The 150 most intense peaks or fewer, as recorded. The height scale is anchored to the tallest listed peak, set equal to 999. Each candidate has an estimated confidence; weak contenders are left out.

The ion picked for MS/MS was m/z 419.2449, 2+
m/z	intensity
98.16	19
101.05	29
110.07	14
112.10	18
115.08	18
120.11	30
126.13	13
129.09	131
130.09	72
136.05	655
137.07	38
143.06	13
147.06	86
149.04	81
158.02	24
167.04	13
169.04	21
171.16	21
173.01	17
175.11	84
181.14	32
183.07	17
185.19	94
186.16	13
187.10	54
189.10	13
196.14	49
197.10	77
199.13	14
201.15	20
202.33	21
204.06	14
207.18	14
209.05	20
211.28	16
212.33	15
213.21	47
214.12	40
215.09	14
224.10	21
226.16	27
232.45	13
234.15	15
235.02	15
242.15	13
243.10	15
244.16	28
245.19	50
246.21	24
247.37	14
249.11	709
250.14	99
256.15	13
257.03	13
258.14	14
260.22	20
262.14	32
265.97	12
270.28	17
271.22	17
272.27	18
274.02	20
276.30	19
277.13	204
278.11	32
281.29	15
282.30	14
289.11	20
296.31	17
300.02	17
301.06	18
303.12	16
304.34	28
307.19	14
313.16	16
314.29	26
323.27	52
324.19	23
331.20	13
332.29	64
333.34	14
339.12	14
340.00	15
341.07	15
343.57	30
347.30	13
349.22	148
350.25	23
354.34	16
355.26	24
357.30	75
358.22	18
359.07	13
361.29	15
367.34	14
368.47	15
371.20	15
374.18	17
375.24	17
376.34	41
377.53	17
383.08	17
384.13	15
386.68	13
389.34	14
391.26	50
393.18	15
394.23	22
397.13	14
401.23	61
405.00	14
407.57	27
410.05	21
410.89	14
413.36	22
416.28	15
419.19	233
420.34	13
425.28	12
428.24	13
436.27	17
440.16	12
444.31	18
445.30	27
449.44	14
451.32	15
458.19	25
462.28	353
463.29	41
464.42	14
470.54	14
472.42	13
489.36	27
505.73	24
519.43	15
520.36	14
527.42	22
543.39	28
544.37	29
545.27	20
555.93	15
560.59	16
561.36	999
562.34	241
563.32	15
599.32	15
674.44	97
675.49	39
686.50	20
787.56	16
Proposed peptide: YIVLSSR
ID confidence: high, 99%
PTMs: none
Theoretical neutral mass: 836.4756 Da
Mass error: -0.4 ppm
Explained intensity: 44%
Backbone bonds with an ion: 6 of 6
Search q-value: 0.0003
Protein match: Stage III sporulation protein AA (Ccel_1916, B8I3C1)
Taxon: Ruminiclostridium cellulolyticum
Observed mass: 836.475 Da
Labelled peaks: 175.11 y1; 262.14 y2; 349.22 y3; 462.28 y4; 561.36 y5; 674.44 y6; 277.13 b2; 376.34 b3; 489.36 b4; 244.16 y2-H2O; 445.30 y4-NH3; 543.39 y5-H2O; 544.37 y5-NH3; 249.11 a2; 350.25 y3 iso1; 463.29 y4 iso1; 562.34 y5 iso1; 675.49 y6 iso1

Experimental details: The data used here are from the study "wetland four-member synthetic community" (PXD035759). The sample: organism: Ruminiclostridium cellulolyticum + Desulfovibrio vulgaris + Methanospirillum hungatei + Methanosaeta concilii; strain: H10 + Hildenborough + JF-1 + GP6; material: cells (quad-culture cell pellet); medium: modified VM medium with 10 g/L cellulose. Proteins were proteolysed with trypsin. The instrument in this experiment was LTQ Orbitrap Elite; ions were fragmented by HCD. The fragment scans are low resolution (about ±0.5 m/z).